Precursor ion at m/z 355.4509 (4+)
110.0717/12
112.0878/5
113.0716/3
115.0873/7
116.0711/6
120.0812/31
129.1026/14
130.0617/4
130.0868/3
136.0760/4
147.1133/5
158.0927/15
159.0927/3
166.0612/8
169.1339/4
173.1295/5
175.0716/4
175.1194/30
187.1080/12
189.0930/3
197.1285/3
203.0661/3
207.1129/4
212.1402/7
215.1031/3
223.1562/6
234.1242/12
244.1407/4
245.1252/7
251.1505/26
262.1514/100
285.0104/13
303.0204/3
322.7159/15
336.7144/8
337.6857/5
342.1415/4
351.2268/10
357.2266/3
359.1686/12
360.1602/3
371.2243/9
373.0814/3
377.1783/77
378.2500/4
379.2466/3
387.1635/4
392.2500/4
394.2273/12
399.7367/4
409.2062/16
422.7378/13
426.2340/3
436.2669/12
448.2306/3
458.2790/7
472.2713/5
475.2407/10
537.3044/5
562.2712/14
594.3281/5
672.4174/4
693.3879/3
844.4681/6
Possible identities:
  LHKPPVDVGVDSR - 98%
PTMs: none
Monoisotopic mass: 1417.7678 Da
Error: +4.7 ppm
Share of listed intensity explained: 57%
Backbone bonds with an ion: 8 of 12
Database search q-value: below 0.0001
Protein match: Monocarboxylate transporter 4 (Slc16a3, P57787)
Stretches of unproven order: L1-H2, P4-V6, V8-G9
Interpreted peaks: 110.0717: Imm-H; 112.0878: Imm-R-NH3; 158.0927: y1-NH3; 169.1339: PV-CO internal; 175.0716: DS-CO internal; 175.1194: y1; 187.1080: VD-CO internal; 189.0930: y3++; 197.1285: PV internal; 203.0661: DS internal; 215.1031: VD internal; 223.1562: a2; 244.1407: y2-H2O; 245.1252: y2-NH3; 251.1505: b2; 262.1514: y2; 336.7144: b6++; 359.1686: y3-H2O; 377.1783: y3; 379.2466: b3; 394.2273: b7++; 409.2062: PPVD internal; 472.2713: b9++; 672.4174: b6

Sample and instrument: The biological material was derived from Mus musculus. Digestion was done with trypsin. The mass spectrometer used was Q Exactive, with HCD as the fragmentation method.